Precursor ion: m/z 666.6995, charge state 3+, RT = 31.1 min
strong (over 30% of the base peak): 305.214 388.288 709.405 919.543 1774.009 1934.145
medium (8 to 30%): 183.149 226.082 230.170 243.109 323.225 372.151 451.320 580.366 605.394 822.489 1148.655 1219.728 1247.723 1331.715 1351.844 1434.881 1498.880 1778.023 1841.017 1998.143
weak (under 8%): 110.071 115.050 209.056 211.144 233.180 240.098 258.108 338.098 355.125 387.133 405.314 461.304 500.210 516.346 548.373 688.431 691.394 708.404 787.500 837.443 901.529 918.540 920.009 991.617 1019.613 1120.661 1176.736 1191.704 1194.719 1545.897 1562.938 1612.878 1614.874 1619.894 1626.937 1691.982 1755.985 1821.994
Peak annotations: b2-NH3 at 226.082, b2 at 243.109, tag ion at 305.214, b3-NH3 at 355.125, b3 at 372.151, y1 at 451.320, b4 at 500.210, y2 at 580.366, y3-H2O at 691.394, QM(ox)K(tmtpro) internal at 708.404, y3 at 709.405, y4 at 822.489, EQM(ox)K(tmtpro) internal at 837.443, y5-H2O at 901.529, y5 at 919.543, y6 at 1351.844, y7-CH4SO at 1434.881, y7 at 1498.880, y8-CH4SO at 1562.938, y8 at 1626.937, y9-CH4SO at 1691.982, y9 at 1755.985
First choice: NQEQM(ox)K(tmtpro)PLEEK(tmtpro) (prob. 0.99)
Monoisotopic mass: 1997.0749 Da | Explained intensity: 46% | Bond coverage: 9 of 10 | Source protein: 26S proteasome regulatory subunit 4 (Psmc1, P62193) | Position in protein: 81-91 | Order not fixed by the main ion series: N1-Q2

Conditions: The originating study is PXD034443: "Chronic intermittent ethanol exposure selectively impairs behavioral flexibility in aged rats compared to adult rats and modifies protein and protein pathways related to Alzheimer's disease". Organism of origin: Rattus norvegicus. Recorded for this sample: material: hippocampus; time: aged (70 weeks old at start); tmt mix: ethanol gavage and water gavage rats; fraction: 14. Proteolytic enzyme: trypsin. Source instrument: Q Exactive HF.